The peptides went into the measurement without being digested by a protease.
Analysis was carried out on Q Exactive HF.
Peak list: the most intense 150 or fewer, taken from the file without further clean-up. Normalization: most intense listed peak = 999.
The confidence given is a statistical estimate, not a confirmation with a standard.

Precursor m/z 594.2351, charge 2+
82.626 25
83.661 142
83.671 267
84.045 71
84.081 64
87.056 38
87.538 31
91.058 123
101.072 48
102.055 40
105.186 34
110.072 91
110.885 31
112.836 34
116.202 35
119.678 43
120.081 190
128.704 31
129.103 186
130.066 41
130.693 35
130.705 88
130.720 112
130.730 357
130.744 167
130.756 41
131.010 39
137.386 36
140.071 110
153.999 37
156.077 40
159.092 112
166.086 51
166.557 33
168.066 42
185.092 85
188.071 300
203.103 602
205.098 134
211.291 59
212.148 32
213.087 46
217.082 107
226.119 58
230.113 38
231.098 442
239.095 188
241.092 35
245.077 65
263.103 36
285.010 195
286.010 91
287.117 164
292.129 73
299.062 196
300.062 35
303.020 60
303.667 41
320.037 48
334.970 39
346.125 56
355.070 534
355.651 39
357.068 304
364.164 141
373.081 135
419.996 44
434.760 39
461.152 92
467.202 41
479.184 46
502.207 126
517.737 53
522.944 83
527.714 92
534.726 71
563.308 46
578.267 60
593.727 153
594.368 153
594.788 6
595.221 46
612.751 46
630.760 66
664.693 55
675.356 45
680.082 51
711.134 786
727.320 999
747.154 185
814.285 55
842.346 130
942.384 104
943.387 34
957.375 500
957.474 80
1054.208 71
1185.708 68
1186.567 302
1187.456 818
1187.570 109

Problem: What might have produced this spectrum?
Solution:
#1 TEDDPQSQHM, 0.99

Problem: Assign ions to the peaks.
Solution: y6 (727.320); a2 (203.103); y8 (957.375); b2 (231.098); y2 (287.117); y6^2 (364.164); y7 (842.346); y4 (502.207); b4 (461.152); immonium H (110.072); immonium E-18 (84.045); internal PQSQH (578.267); b3 (346.125); immonium Q (101.072); b2-18 (213.087); immonium E (102.055); y6-17^2 (355.651)

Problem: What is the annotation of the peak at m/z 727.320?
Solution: m/z 727.320 corresponds to y6, i.e. the last 6 residues (PQSQHM), charge 1+.

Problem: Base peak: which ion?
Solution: m/z: 727.320 | Ion: y6 | Description: the last 6 residues (PQSQHM), charge 1+

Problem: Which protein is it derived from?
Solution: Cytoskeleton-associated protein 2 (CKAP2, Q8WWK9), residues 133 to 142.